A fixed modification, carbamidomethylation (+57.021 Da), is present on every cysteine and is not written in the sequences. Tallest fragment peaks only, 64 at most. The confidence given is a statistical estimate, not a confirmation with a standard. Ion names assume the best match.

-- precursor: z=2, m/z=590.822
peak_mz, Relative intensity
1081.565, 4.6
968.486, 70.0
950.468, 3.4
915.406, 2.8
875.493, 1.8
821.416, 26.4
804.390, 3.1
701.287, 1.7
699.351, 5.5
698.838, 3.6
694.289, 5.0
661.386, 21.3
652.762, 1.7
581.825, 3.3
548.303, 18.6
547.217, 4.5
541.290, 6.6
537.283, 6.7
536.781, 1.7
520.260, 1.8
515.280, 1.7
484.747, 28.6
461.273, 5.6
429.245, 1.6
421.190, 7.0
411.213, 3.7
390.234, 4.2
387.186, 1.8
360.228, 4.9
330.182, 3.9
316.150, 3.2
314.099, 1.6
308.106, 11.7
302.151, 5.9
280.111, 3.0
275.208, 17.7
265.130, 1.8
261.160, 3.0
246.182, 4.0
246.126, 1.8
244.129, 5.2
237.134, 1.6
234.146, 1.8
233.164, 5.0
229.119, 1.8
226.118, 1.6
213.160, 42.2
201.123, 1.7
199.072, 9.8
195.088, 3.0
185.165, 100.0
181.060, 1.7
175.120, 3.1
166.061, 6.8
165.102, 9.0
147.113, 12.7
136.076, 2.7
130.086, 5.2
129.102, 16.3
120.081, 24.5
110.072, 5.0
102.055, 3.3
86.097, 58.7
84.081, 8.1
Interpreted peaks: 147.113 -> y1 +K, 275.208 -> y2 +K, 390.234 -> y3 +D, 461.273 -> y4 +A, 548.303 -> y5 +S, 661.386 -> y6 +L, 821.416 -> y7 +C, 411.213 -> y7(2+), 968.486 -> y8 +F, 484.747 -> y8(2+), 1081.565 -> y9 +I, 541.290 -> y9(2+), 213.160 -> b2 +VI, 360.228 -> b3 +F, 520.260 -> b4 +C, 129.102 -> y1-H2O, 130.086 -> y1-NH3, 804.390 -> y7-NH3, 185.165 -> a2, 201.123 -> LS internal, 233.164 -> IF-CO internal, 244.129 -> DK internal, 261.160 -> IF internal, 280.111 -> FC-CO internal, 308.106 -> FC internal, 387.186 -> LSAD internal, 421.190 -> IFC internal, 84.081 -> immonium K-NH3, 86.097 -> immonium L/I, 120.081 -> immonium F
Candidates:
1. VIFCLSADKK | 99%
PTMs: only the fixed ones | Theoretical neutral mass: 1179.6322 Da | Explained intensity: 82% | Backbone bonds with an ion: 9 of 9 | Protein match: Destrin (DSTN, P60981) | Residues: 36-45 | Precursor neutral mass: 1179.629 Da | Residues the ladder does not order: none

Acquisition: The biological material was derived from Homo sapiens. Recorded for this sample: run type: fraction series; strain: Hep3B; material: cells; health: hepatocellular carcinoma; method: Q Exactive, data-dependent LC-MS/MS; fraction: fraction 17. Tandem mass spectra were obtained by HCD.